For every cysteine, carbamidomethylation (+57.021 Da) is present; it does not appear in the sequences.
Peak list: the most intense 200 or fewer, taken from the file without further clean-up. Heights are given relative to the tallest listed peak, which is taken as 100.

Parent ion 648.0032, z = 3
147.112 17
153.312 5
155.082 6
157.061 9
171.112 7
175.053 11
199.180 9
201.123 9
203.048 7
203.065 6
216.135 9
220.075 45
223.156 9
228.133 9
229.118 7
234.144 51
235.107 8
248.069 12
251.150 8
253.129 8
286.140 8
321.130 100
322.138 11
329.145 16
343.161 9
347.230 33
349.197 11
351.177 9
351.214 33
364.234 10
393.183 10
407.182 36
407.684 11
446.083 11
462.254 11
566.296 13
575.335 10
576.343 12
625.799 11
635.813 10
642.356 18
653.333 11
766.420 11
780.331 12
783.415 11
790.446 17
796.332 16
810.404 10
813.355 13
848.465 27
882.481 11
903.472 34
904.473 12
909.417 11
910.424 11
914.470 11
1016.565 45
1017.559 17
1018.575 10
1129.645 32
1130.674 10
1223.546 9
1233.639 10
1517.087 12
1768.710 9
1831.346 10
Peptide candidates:
  CSDSLLHIINDVLDISK: 99%
Bonds covered: 10 of 16
Protein match: Sensory/regulatory protein RpfC (B9G79_00770, A0A1Z3N490)
Precursor neutral mass: 1940.988 Da
Matched peaks: 147.11 y1+, 216.14 y2-H2O+, 220.08 a2+, 234.14 y2+, 248.07 b2+, 329.15 int. NDV, 343.16 int. IND, 347.23 y3+, 364.23 int. LLH, 407.18 b7++, 407.68 b7++ M+1, 462.25 y4+, 575.34 y5+, 625.80 b11-H2O++, 790.45 y14++, 813.36 b7+, 882.48 y16-H2O++, 903.47 y8+, 904.47 y8+ M+1, 1016.57 y9+, 1129.65 y10+

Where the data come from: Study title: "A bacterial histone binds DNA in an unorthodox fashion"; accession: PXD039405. Sample conditions: organism: Bdellovibrio bacteriovorus; material: cells; extract: whole cell extract; method: Q Exactive, HCD, 120 min gradient. Proteins were digested with trypsin. Fragmentation was carried out by HCD.